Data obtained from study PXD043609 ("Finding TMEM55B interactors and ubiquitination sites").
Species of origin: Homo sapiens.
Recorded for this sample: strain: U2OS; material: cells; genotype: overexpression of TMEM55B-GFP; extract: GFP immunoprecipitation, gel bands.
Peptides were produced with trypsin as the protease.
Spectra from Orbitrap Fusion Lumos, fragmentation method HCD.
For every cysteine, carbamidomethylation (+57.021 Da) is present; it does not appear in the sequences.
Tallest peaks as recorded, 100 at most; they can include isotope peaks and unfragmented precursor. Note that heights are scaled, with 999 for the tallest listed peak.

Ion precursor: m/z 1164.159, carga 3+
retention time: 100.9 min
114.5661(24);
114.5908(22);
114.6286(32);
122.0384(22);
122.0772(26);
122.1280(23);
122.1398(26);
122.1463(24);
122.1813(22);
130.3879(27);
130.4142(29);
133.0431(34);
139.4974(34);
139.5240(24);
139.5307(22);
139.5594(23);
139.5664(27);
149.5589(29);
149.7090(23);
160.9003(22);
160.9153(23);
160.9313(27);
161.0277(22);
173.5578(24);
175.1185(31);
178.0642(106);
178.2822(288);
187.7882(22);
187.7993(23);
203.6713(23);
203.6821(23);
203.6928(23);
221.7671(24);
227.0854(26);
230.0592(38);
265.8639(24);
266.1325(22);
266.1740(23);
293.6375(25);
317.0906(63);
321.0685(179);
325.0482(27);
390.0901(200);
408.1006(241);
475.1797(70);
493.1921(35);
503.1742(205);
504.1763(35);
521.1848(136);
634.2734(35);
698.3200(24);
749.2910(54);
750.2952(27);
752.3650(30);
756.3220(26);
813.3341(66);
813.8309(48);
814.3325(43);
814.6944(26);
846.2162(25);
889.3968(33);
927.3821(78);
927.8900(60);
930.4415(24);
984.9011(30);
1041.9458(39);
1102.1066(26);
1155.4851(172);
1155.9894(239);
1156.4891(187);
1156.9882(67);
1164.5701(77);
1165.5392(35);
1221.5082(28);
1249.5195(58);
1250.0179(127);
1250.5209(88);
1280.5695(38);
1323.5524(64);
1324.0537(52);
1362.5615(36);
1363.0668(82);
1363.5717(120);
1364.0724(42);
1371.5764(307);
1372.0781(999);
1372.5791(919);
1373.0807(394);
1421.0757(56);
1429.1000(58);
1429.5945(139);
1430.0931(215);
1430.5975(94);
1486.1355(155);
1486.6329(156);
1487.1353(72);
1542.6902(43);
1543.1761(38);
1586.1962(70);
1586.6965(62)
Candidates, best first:
  CCSIIDPFGMPMLDLDDDDDREESLMMNR, 90%
Calculated monoisotopic mass: 3489.4325 Da; Bond coverage: 12 of 28; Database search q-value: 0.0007; Protein match: E3 ubiquitin-protein ligase CBL-B (CBLB, Q13191); Precursor neutral mass: 3489.455 Da; Order taken from the database: P7-F8, G9-M10, P11-L13, L15-D16, D20-N28
Fragment matches:
y23++ 1371.5764
b3+ 408.1006
y19++ isotope 1155.9894
y24++ 2nd isotope 1430.0931
b4-H2O+ 503.1742
b3-H2O+ 390.0901
y19++ 2nd isotope 1156.4891
b2+ 321.0685
y19++ 1155.4851
y24++ isotope 1429.5945
b4+ 521.1848
y21++ isotope 1250.0179
y23-NH3++ isotope 1363.5717
y24++ 3rd isotope 1430.5975
y21++ 2nd isotope 1250.5209
y23-NH3++ 1363.0668
y15++ 927.3821
y19++ 3rd isotope 1156.9882
y13++ 813.3341
y15++ isotope 927.8900
y21++ 1249.5195
y24++ 1429.1000
b6+ 749.2910
y13++ isotope 813.8309
y13++ 2nd isotope 814.3325
y23-NH3++ 2nd isotope 1364.0724
y10+ 1280.5695
y23-H2O++ 1362.5615
b5+ 634.2734
a4+ 493.1921
b4-H2O+ isotope 504.1763
a1+ 133.0431
y1+ 175.1185
y16++ 984.9011
b6+ isotope 750.2952